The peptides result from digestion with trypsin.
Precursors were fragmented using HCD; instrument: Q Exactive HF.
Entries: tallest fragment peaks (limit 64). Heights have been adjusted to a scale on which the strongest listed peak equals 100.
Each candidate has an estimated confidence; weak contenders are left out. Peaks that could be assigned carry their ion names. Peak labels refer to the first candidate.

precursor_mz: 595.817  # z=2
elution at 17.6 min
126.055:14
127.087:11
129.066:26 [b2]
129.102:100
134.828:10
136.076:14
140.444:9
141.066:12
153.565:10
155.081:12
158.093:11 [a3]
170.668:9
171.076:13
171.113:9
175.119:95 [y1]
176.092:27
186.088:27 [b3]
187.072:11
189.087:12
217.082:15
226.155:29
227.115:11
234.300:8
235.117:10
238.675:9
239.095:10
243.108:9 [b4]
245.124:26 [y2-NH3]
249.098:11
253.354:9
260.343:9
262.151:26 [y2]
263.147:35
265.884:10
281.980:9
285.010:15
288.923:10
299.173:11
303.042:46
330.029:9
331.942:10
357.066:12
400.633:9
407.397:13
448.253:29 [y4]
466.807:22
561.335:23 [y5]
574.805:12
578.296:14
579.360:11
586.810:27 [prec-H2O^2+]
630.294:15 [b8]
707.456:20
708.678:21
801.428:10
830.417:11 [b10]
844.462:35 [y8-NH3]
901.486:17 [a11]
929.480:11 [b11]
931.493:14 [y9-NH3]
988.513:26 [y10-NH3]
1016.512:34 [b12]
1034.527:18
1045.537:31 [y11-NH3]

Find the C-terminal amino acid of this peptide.
Arginine, symbol R.

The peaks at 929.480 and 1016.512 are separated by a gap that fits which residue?
The match is serine (S): gap 87.032, residue mass 87.032.

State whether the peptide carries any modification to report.
Nope.

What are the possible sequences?
GAGGSGSRISVSR - 0.99

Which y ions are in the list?
y1, y2, y4 and y5.

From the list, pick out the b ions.
b2, b3, b4, b8, b10, b11 and b12.